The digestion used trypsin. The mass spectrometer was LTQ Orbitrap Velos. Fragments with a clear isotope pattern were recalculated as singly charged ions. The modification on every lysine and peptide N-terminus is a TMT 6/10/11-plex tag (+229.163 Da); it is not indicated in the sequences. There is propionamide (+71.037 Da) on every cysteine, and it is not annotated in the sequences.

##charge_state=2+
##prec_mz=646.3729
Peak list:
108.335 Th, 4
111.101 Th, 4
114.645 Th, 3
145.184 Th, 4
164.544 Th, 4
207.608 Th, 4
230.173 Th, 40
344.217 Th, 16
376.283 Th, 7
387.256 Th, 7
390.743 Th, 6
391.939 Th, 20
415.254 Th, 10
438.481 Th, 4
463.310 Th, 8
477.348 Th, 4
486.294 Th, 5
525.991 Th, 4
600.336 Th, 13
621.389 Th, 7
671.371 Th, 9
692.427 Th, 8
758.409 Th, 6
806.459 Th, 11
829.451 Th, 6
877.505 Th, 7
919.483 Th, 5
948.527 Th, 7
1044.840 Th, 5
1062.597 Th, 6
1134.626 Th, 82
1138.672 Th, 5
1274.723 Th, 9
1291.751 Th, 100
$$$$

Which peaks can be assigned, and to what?
y_1 = 376.283, y_2 = 463.310, y_4 = 621.389, y_5 = 692.427, y_6 = 806.459, y_7 = 877.505, y_8 = 948.527, b_1 = 344.217, b_2 = 415.254, b_3 = 486.294, b_4 = 600.336, b_5 = 671.371, b_6 = 758.409, b_7 = 829.451, a_2 = 387.256, prec = 1291.751, intact tag = 230.173

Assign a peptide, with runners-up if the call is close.
NAANASASK [confident, 99%]

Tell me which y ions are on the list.
y1, y2, y4, y5, y6, y7 and y8.